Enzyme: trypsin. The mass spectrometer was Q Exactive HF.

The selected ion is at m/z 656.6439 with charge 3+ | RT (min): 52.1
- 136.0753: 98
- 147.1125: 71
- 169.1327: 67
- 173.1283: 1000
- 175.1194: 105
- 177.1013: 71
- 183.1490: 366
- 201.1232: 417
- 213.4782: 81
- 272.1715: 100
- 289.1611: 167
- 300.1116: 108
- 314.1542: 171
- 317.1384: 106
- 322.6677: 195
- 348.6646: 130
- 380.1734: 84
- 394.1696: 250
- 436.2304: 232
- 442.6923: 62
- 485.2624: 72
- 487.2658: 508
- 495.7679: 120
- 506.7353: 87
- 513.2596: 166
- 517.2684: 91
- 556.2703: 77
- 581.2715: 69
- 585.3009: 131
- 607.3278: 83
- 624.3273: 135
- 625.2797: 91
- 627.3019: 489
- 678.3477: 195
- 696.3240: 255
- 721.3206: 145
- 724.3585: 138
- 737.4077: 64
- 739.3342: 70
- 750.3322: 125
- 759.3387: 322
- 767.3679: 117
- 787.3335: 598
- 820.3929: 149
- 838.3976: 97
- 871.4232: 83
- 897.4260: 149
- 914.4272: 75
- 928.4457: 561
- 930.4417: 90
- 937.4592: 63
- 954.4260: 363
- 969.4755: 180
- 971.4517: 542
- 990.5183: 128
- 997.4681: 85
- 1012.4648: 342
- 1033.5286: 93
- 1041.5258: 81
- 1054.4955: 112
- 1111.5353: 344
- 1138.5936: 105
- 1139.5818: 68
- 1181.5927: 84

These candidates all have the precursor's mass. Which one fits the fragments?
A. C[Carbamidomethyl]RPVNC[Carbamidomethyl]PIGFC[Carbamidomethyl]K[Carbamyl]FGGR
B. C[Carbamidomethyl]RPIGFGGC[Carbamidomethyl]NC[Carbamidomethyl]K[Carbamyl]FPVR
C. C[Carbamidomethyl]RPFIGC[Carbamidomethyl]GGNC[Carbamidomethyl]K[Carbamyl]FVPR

Answer: A
The counts of b and y ions that match are 17 for A, 3 for B and 3 for C.

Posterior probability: 0.90
Peaks accounted for: 175.1194 y1; 289.1611 y3; 300.1116 b2-NH3; 314.1542 b5²⁺; 317.1384 b2; 394.1696 b6²⁺; 436.2304 y4; 442.6923 b7²⁺; 485.2624 a4; 513.2596 b4; 607.3278 y5; 627.3019 b5; 750.3322 y6-NH3; 759.3387 a6; 767.3679 y6; 787.3335 b6; 914.4272 y7; 954.4260 y8-NH3; 969.4755 a8; 971.4517 y8; 997.4681 b8; 1054.4955 b9; 1181.5927 y10